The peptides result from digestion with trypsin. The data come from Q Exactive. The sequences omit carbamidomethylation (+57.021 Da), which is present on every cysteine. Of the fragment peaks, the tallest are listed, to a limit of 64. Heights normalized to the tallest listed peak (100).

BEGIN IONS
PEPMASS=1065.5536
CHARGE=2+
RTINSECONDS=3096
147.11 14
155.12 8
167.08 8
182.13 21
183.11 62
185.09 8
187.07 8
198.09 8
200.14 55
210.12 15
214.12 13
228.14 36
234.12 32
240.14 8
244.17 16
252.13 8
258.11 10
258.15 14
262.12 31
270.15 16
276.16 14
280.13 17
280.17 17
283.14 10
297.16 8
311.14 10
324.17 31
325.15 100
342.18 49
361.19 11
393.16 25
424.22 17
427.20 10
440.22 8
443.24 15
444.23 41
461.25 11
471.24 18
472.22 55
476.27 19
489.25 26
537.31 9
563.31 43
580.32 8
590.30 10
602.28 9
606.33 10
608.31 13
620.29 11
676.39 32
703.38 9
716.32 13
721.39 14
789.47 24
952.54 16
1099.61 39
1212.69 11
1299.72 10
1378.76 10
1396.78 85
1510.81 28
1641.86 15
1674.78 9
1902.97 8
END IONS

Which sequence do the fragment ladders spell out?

With m/z 1065.5536 and charge 2+, the precursor has a neutral mass of 2129.093 Da.

y series read C-terminus first; origin at water plus a proton (19.018):
y1 147.11: +128.09 = K
y2 276.16: +129.05 = E
y4 476.27: +200.11 = a gap, perhaps L/I + S, or T + V
y5 563.31: +87.04 = S
y6 676.39: +113.08 = L/I
y7 789.47: +113.08 = L/I
y8 952.54: +163.07 = Y
y9 1099.61: +147.07 = F
y10 1212.69: +113.08 = L/I
y11 1299.72: +87.03 = S
y12 1396.78: +97.06 = P
y13 1510.81: +114.03 = N
y14 1641.86: +131.05 = M
y16 1902.97: +261.11 = a gap, perhaps F + N
Gap from the last y ion to MH+: 227.13 = a gap, perhaps A + R, or L/I + N, or Q + V

With a proton (1.007) as the starting point, the b ladder from the N-terminus reads:
b2 228.14: +227.13 = a gap, perhaps A + R, or L/I + N, or Q + V
b3 342.18: +114.04 = N
b4 489.25: +147.07 = F
b5 620.29: +131.04 = M

That gives [227.13]NFMNPSLFYLLS[200.11]EK; these steps do not settle the rest. L is written for L/I.

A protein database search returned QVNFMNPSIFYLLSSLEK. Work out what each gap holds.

- QV: calculated 227.127, observed 227.13
- SL: calculated 200.116, observed 200.11
Peptide mass: 2129.087 Da (calculated).

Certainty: 99%
Fragment matches: 325.15: b3-NH3, 1396.78: y12, 472.22: b4-NH3, 200.14: a2, 342.18: b3, 563.31: y5, 1099.61: y9, 228.14: b2, 234.12: int(NF-CO), 676.39: y6, 262.12: int(NF), 324.17: b3-H2O, 1510.81: y13, 489.25: b4, 393.16: int(NFM), 789.47: y7, 476.27: y4, 471.24: b4-H2O, 424.22: int(IFY), 952.54: y8, 210.12: b2-H2O, 1641.86: y14, 258.15: y2-H2O, 721.39: int(PSIFYL), 147.11: y1, 276.16: y2, 608.31: int(PSIFY), 716.32: b6-H2O, 214.12: int(VN), 461.25: a4, 361.19: int(VNF), 1212.69: y10, 620.29: b5, 1299.72: y11, 1378.76: y12-H2O, 311.14: int(FY), 283.14: int(FY-CO), 537.31: int(IFYL), 602.28: b5-H2O, 185.09: int(PS), 167.08: int(PS-H2O), 1902.97: y16